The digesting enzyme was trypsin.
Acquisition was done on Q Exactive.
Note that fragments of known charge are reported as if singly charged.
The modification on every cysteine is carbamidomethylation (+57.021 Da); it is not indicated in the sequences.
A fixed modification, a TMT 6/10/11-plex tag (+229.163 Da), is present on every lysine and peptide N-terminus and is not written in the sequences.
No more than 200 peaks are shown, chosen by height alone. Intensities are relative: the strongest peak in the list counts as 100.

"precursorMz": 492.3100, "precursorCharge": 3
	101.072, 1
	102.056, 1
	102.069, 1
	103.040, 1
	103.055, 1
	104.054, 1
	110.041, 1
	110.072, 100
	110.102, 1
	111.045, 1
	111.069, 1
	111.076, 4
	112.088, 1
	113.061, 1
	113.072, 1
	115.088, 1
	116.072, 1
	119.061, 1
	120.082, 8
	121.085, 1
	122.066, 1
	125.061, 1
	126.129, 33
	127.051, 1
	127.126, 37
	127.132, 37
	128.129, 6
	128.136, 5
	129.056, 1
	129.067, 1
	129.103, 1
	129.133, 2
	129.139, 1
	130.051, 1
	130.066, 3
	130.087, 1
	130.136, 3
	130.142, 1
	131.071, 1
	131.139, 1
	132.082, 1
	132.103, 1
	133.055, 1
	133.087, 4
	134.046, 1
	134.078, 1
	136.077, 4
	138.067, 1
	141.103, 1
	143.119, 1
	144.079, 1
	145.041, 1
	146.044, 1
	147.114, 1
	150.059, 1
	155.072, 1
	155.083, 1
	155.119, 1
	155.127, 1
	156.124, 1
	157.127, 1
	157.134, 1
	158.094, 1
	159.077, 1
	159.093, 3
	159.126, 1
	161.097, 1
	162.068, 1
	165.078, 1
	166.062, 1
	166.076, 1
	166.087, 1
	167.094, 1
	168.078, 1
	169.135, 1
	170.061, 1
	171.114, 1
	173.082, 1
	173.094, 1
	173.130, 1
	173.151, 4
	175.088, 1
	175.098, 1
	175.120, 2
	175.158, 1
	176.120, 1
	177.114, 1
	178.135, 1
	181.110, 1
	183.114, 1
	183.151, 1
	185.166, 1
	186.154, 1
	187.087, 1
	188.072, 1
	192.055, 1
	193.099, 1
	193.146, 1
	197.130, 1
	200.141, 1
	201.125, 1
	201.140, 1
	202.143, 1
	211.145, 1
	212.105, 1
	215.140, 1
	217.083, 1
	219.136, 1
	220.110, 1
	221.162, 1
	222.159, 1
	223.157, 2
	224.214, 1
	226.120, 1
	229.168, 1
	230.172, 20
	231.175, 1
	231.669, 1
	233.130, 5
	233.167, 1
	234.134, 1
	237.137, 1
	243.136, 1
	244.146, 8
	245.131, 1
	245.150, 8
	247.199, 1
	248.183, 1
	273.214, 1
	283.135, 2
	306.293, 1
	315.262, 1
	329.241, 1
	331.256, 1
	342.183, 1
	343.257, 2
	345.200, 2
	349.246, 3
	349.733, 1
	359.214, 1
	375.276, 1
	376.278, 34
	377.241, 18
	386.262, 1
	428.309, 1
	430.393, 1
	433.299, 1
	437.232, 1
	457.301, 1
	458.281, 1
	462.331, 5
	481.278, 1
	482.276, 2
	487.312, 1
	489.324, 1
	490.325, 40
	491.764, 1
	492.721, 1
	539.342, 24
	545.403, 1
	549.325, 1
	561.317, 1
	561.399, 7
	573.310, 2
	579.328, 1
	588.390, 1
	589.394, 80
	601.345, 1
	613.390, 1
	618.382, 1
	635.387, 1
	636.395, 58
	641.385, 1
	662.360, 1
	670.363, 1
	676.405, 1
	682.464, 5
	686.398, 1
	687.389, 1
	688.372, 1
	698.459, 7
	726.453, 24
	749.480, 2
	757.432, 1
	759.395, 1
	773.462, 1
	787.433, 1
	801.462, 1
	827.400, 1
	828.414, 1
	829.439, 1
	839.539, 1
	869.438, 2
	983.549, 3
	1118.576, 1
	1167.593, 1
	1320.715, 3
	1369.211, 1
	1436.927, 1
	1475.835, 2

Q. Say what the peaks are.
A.
- 110.072: H immonium
- 120.082: F immonium
- 121.085: F immonium iso1
- 126.129: reporter ion
- 127.126: reporter ion
- 127.132: reporter ion
- 128.129: reporter ion
- 128.136: reporter ion
- 129.133: reporter ion
- 129.139: reporter ion
- 130.136: reporter ion
- 130.142: reporter ion
- 131.139: reporter ion
- 136.077: Y immonium
- 183.151: int. IP-CO
- 211.145: int. IP
- 230.172: tag ion
- 231.175: tag ion iso1
- 237.137: int. VH
- 349.246: a1+
- 376.278: y1+
- 377.241: b1+
- 462.331: a2+
- 490.325: b2+
- 539.342: y2+
- 561.399: a3+
- 589.394: b3+
- 618.382: y3-H2O+
- 636.395: y3+
- 698.459: a4+
- 726.453: b4+
- 749.480: y4+
- 839.539: b5+

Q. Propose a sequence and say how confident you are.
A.
1. FIVHIPYK [very high]